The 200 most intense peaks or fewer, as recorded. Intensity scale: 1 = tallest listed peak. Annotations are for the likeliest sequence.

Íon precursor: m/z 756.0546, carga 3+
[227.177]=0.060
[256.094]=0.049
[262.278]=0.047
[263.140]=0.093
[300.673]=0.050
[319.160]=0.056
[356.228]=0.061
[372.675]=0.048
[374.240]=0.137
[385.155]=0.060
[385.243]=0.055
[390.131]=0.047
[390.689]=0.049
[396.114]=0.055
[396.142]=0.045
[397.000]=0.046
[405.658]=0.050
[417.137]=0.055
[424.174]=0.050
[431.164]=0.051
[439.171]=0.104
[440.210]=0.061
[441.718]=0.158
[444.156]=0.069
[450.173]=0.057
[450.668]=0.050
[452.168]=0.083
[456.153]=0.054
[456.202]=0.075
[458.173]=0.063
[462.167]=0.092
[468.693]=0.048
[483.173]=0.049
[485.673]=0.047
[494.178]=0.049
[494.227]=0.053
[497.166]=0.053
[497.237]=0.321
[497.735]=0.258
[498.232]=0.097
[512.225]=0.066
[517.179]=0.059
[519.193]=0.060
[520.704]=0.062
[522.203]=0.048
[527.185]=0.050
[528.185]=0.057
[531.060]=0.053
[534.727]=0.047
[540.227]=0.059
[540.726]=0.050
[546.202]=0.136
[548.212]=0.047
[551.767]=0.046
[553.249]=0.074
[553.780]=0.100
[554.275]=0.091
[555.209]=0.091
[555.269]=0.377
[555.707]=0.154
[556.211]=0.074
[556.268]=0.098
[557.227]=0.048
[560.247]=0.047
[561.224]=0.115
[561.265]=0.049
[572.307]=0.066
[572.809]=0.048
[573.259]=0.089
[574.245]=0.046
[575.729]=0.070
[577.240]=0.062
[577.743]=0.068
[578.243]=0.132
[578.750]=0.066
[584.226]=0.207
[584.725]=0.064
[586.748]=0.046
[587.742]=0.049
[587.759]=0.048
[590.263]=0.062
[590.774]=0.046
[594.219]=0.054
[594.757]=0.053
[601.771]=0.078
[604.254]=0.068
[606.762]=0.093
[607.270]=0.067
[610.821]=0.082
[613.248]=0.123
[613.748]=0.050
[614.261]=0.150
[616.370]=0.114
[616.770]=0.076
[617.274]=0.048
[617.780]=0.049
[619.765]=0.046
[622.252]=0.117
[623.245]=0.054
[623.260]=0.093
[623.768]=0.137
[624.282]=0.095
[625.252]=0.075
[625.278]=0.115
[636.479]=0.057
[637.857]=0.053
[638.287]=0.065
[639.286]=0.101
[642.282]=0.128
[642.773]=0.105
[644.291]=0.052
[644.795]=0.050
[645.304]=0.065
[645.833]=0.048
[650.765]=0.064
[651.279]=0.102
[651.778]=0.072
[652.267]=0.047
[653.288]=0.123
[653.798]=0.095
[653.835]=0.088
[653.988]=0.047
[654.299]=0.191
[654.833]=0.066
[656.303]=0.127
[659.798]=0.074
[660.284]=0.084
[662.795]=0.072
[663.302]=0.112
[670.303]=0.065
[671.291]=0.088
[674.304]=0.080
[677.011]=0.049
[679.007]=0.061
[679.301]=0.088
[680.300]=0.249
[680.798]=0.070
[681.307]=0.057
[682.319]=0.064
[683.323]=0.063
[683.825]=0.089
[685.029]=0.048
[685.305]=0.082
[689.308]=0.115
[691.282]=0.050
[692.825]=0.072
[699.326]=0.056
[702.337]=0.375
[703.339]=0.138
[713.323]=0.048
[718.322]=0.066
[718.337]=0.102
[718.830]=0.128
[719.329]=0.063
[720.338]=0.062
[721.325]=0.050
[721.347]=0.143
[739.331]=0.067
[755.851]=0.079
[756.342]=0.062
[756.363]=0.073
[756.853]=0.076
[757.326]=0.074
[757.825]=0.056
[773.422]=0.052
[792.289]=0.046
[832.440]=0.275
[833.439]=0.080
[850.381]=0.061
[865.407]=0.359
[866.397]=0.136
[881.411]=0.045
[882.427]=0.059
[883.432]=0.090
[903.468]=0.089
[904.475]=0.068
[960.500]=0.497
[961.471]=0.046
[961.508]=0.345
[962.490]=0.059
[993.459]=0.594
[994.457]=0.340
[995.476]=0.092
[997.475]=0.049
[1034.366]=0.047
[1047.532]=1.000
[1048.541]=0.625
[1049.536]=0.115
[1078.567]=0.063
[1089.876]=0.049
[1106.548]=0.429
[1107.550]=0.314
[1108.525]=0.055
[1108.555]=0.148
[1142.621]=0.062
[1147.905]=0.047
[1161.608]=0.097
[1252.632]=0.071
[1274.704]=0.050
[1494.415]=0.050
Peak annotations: y3 +LNK (374.24), y5 +EL (616.37), y7 +SE (832.44), y8 +A (903.47), y9 +G (960.50), y10 +S (1047.53), b3 +(cam)-NFH (456.20), b4 +V (555.27), b5 +F (702.34), b6 +Y (865.41), b7 +Q (993.46), b7^2 (497.24), b8 +L (1106.55), b8^2 (553.78), b10^2 +LS (653.84), y3-H2O (356.23), y11-H2O (1142.62), y11-NH3^2 (572.31), b3-NH3 (439.17), b5-NH3 (685.31), b15-H2O^2 (881.41), int(LL) (227.18), b7^2 isotope (497.74), b7^2 2nd isotope (498.23), b4 isotope (556.27), y11-NH3^2 isotope (572.81), b5 isotope (703.34), y7 isotope (833.44), y8 isotope (904.48), y9 isotope (961.51), b7 isotope (994.46), y10 isotope (1048.54), y10 2nd isotope (1049.54), b8 isotope (1107.55), b8 2nd isotope (1108.56)
Possible identities: {"(cam)-NFHVFYQLLSGASEELLNK": "50%", "NFH(cam)VFYQLLSGASEELLNK": "20%", "other": "30%"}
Precursor neutral mass: 2265.142 Da

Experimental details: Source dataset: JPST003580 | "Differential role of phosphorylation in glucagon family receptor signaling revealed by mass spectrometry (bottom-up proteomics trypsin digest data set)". Sample source (organism): Homo sapiens. Sample conditions: strain: FreeStyle 293-F; material: cells; treatment: vehicle (DMSO); time: 10 min. The digesting enzyme was trypsin.